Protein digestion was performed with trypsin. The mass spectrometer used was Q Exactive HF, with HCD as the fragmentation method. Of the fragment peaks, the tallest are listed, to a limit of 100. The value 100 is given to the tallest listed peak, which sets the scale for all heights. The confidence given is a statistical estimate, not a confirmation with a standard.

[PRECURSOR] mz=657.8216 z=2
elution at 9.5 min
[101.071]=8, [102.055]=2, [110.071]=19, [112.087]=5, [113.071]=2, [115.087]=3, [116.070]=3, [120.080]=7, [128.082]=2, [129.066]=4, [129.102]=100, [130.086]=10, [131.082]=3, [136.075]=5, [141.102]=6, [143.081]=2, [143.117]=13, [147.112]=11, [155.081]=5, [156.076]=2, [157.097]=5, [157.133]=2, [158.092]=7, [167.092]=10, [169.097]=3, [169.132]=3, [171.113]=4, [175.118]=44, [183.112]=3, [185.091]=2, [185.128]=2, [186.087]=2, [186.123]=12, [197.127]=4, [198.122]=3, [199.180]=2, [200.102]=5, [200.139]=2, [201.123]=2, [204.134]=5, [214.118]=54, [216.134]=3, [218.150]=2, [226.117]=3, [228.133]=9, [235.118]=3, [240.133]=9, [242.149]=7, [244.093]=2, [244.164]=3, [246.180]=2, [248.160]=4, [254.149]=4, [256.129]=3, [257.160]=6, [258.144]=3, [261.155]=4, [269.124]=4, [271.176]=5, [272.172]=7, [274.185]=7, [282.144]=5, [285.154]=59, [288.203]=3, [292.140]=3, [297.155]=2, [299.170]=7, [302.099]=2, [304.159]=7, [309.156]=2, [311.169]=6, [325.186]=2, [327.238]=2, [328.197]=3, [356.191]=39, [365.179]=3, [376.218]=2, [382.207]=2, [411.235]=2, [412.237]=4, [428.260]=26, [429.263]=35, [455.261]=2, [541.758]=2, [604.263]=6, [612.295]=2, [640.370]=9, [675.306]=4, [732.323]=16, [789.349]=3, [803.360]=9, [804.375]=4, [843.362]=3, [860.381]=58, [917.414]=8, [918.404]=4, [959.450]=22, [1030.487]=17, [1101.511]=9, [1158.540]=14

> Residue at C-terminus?
R, that is, arginine.

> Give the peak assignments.
y1 (175.118), y2 (304.159), y5 (604.263), y6 (675.306), y7 (732.323), y8 (803.360), y9 (860.381), y10 (959.450), y11 (1030.487), y13 (1158.540), b1 (157.097), b2 (214.118), b3 (285.154), b4 (356.191), b5 (455.261), y1-17 (158.092), y9-17 (843.362), a1 (129.102), a2 (186.123), a3 (257.160), a4 (328.197), internal GA-28 (101.071), internal AA-28 (115.087), internal GA (129.066), internal AA (143.081), internal AV-28 (143.117), internal AV (171.113), internal GAG (186.087), internal GAA (200.102), internal AVG (228.133), internal AAV (242.149), internal NE (244.093), internal GAAV (299.170), immonium E (102.055), immonium R-17 (112.087)

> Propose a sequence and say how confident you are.
[Carbamidomethyl]-VGAAVGAGAGNEER
Posterior probability: 90%

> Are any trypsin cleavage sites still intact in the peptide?
Zero missed sites.

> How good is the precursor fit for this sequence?
Against the calculated m/z of 657.8235, the error is -2.8 ppm.